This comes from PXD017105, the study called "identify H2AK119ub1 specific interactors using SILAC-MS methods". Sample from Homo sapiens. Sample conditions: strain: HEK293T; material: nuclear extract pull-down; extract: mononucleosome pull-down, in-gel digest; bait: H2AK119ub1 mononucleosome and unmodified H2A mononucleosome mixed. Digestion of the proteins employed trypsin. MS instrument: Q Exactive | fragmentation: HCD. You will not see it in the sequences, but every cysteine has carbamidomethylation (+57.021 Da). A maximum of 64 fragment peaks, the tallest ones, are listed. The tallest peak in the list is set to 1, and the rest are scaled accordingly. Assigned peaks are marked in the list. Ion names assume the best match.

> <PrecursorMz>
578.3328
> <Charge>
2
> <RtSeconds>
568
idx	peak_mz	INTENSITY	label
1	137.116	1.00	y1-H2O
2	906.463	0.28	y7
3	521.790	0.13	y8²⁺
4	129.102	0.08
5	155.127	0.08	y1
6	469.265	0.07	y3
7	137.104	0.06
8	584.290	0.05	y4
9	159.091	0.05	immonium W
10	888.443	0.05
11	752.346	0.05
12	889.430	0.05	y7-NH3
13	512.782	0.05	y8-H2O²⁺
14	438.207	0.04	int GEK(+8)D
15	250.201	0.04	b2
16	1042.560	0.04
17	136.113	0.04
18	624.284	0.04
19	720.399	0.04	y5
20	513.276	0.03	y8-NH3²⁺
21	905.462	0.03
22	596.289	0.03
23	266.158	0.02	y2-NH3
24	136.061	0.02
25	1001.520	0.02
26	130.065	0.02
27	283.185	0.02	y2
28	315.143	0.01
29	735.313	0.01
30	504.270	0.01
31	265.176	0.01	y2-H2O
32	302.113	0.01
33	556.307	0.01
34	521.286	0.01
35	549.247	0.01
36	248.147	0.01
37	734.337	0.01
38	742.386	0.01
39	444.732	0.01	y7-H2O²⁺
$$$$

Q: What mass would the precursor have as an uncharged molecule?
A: A neutral mass of 1154.651 Da follows from (m/z − 1.00728) × 2.

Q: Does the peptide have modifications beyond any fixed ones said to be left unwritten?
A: Yes. What should be reported: a heavy SILAC label on K2, a heavy SILAC label on K5 and a heavy SILAC label on K9.

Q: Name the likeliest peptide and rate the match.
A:
#1 IK(+8)GEK(+8)DWQK(+8) (confidence 0.99)

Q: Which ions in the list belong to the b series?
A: b2.

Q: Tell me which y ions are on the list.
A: y1, y2, y3, y4, y5, y7 and y8.